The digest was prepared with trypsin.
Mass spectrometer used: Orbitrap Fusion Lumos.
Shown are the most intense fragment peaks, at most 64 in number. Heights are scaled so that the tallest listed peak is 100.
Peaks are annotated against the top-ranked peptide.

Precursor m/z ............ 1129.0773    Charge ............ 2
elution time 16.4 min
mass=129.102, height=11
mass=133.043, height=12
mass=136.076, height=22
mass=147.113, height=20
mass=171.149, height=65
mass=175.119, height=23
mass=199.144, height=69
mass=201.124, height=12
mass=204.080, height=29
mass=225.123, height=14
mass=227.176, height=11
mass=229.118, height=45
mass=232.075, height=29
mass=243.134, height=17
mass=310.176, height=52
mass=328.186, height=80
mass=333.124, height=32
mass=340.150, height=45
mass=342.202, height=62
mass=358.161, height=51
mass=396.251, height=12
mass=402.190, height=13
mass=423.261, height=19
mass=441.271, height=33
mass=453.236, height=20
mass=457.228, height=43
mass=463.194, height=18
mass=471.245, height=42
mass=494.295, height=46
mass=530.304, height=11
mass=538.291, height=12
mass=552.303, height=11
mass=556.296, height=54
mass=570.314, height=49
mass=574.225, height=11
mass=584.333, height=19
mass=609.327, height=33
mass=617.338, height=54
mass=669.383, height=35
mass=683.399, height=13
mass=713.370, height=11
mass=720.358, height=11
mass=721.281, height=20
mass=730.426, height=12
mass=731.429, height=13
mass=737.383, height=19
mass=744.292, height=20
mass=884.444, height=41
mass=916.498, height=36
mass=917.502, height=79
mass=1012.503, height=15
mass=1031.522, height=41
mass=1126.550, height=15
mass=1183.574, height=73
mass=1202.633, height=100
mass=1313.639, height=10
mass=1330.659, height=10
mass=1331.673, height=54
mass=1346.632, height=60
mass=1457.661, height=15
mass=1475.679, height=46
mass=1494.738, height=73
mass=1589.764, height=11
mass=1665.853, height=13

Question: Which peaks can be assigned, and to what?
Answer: 147.113 [y1 +K], 310.176 [y2 +Y], 423.261 [y3 +L], 494.295 [y4 +A], 609.327 [y5 +D], 737.383 [y6 +Q], 884.444 [y7 +F], 1012.503 [y8 +Q], 1126.550 [y9 +N], 1183.574 [y10 +G], 1346.632 [y11 +Y], 1475.679 [y12 +E], 199.144 [b2 +VV], 328.186 [b3 +E], 441.271 [b4 +L], 556.296 [b5 +D], 669.383 [b6 +L], 129.102 [y1-H2O], 720.358 [y6-NH3], 1457.661 [y12-H2O], 538.291 [b5-H2O], 171.149 [a2], 201.124 [VE-CO internal], 225.123 [EL-H2O internal], 227.176 [LL internal], 229.118 [VE internal], 243.134 [EL internal], 340.150 [ELD-H2O internal], 342.202 [VEL internal], 358.161 [ELD internal], 457.228 [VELD internal], 463.194 [YGNQ internal], 471.245 [ELDL internal], 136.076 [immonium Y]

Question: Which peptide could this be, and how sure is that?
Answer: VVELDLLEYGNQFQDALYK
Estimated confidence: 99%

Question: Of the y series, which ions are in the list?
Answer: y1, y2, y3, y4, y5, y6, y7, y8, y9, y10, y11 and y12.

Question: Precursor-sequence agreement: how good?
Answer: The m/z calculates to 1129.0730, so the error is +3.8 ppm.